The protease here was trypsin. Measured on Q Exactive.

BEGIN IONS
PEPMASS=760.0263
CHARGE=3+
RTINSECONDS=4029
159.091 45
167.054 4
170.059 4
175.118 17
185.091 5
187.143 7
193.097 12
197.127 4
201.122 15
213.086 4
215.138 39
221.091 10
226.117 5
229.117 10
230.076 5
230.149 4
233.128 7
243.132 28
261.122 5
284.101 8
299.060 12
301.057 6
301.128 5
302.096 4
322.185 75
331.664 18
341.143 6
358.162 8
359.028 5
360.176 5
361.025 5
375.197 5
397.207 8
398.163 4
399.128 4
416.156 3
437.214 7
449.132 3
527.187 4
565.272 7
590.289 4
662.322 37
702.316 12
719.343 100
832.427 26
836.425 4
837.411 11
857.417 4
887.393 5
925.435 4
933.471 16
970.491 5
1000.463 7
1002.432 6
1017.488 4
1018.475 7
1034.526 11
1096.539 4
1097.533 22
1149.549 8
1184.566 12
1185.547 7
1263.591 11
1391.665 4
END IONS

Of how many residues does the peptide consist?
Residues: 19.

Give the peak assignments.
719.343 [y(6)] | 322.185 [y(2)] | 159.091 [immonium W] | 215.138 [a(2)] | 662.322 [y(5)] | 243.132 [b(2)] | 832.427 [y(7)] | 331.664 [y(5)^2+] | 175.118 [y(1)] | 933.471 [y(8)] | 702.316 [y(6)-NH3] | 1034.526 [y(9)] | 1263.591 [y(11)] | 1149.549 [y(10)] | 1018.475 [y(17)^2+] | 565.272 [y(4)] | 437.214 [y(3)] | 341.143 [int PQD] | 360.176 [y(6)^2+] | 301.128 [int WN] | 226.117 [int PQ] | 887.393 [b(7)] | 230.076 [int ND] | 925.435 [y(16)^2+] | 398.163 [int GPQD] | 1017.488 [y(9)-NH3] | 230.149 [int TK] | 416.156 [int WND]

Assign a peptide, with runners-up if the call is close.
LEWNDQTKNDTTIGPQDFR
Estimated confidence: confident